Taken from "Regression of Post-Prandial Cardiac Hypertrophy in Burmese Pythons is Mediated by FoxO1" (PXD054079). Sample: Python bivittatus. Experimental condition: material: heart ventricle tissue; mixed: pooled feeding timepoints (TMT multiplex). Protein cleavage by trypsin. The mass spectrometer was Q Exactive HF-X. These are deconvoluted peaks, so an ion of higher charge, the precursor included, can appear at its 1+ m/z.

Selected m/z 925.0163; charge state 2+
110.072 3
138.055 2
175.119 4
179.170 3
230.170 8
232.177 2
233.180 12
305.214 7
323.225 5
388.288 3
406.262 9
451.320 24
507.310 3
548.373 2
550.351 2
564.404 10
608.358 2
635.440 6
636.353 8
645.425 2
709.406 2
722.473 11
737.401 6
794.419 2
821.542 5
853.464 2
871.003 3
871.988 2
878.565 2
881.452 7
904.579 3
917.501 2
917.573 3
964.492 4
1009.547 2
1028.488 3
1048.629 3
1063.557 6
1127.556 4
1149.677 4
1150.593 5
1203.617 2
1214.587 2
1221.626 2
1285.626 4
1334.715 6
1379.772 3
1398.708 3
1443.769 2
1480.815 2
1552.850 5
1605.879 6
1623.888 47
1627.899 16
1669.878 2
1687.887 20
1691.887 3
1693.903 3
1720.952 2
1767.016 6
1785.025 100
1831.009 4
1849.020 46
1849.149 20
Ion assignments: cleaved tag at 305.214, b1 at 406.262, y1 at 451.320, b2 at 507.310, y2 at 564.404, a3 at 608.358, y3 at 635.440, b3 at 636.353, a4 at 709.406, y4 at 722.473, b4 at 737.401, b5 at 794.419, y5 at 821.542, a6 at 853.464, b6 at 881.452, y6-CH4SO at 904.579, b7-CH4SO at 964.492, b7 at 1028.488, y8-CH4SO at 1048.629, b8-CH4SO at 1063.557, b8 at 1127.556, y9-CH4SO at 1149.677, b9-CH4SO at 1150.593, b9 at 1214.587, b10-CH4SO at 1221.626, b10 at 1285.626, b11-CH4SO at 1334.715, y11-CH4SO at 1379.772, b11 at 1398.708, y11 at 1443.769, precursor at 1849.020
Best match: (tmtpro)-TTETGSM(ox)VSALK(tmtpro)
Probability correct: 99%
Mods: a TMTpro tag on the N-terminus, oxidation on M7 and a TMTpro tag on K12
Theoretical neutral mass: 1848.0160 Da
Mass error: +1.1 ppm
Explained intensity: 40%
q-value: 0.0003
Protein match: LOW QUALITY PROTEIN: synemin (SYNM, A0A9F2R8W2)